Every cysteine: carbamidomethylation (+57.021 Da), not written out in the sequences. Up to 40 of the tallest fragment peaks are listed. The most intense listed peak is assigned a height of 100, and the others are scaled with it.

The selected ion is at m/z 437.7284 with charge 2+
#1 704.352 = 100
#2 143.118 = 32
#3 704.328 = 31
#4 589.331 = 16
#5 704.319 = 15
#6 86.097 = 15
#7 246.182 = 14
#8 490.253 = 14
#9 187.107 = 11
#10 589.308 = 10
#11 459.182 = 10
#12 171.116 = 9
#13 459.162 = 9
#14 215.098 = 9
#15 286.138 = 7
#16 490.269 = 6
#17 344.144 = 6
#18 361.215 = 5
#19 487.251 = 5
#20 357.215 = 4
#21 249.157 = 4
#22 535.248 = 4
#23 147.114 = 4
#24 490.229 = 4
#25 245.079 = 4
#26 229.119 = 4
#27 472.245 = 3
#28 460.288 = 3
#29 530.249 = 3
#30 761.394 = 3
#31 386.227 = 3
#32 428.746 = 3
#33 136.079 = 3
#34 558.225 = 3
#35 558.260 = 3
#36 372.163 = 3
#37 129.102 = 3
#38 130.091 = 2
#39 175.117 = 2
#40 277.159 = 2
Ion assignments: imm L/I 86.10; y1-H2O 129.10; a2 143.12; y1 147.11; internal LD 229.12; internal ED 245.08; y2 246.18; b3 286.14; y3 361.22; y4-H2O 472.25; y4 490.25; y5 589.31; y6 704.35
Matches:
  GLDVEDVK (prob. 0.99)
Formula: C37H63N9O15
Calculated mass: 873.4444 Da
Cleavages seen: 6 of 7
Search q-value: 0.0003
Precursor neutral mass: 873.442 Da

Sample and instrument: Taxon: Homo sapiens. The sample: strain: induced pluripotent stem cell line 606A1, passage 46; material: cell lysate. Protease used: trypsin. Source instrument: TripleTOF 5600.